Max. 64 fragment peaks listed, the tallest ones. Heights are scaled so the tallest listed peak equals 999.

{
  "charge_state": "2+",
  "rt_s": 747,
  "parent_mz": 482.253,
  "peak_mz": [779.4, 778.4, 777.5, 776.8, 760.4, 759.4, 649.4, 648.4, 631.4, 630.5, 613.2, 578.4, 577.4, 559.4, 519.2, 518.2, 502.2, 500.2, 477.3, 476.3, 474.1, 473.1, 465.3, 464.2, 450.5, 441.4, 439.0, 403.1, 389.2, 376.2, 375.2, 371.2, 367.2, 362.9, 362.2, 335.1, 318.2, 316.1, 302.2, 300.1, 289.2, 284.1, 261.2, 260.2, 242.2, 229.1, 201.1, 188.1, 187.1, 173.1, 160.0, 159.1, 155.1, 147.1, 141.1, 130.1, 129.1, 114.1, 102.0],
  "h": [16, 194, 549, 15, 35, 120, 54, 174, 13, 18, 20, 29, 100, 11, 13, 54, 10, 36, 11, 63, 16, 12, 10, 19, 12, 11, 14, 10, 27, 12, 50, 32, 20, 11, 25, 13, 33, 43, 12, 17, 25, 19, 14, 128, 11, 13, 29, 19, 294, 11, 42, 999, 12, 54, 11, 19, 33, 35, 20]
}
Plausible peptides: {"SVEATTDIK": "near certain, 99%"}
PTMs: none | Molecular formula: C40H70N10O17 | Theoretical neutral mass: 962.4920 Da | Share of listed intensity explained: 80% | Backbone bonds with an ion: 7 of 8 | Taxon: Ruminiclostridium cellulolyticum | Measured neutral mass: 962.491 Da | Residues whose order the peaks leave open: S1-V2
Matched peaks:
a2: 159.1
y7: 777.5
b2: 187.1
y7 M+1: 778.4
y6: 648.4
y2: 260.2
y7-H2O: 759.4
y5: 577.4
y4: 476.3
y1: 147.1
y6 M+1: 649.4
y3: 375.2
b3: 316.1
y1-H2O: 129.1
y5 M+1: 578.4
y7²⁺: 389.2
y5²⁺: 289.2
y3 M+1: 376.2
y4 M+1: 477.3

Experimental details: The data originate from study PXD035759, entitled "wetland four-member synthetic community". Experimental condition: organism: Ruminiclostridium cellulolyticum + Desulfovibrio vulgaris + Methanospirillum hungatei + Methanosaeta concilii; strain: H10 + Hildenborough + JF-1 + GP6; material: cells (quad-culture cell pellet); medium: modified VM medium with 10 g/L cellulose. Protein digestion was performed with trypsin. Fragment spectra were generated by HCD and measured on LTQ Orbitrap Elite. The fragment scans are low resolution (about ±0.5 m/z).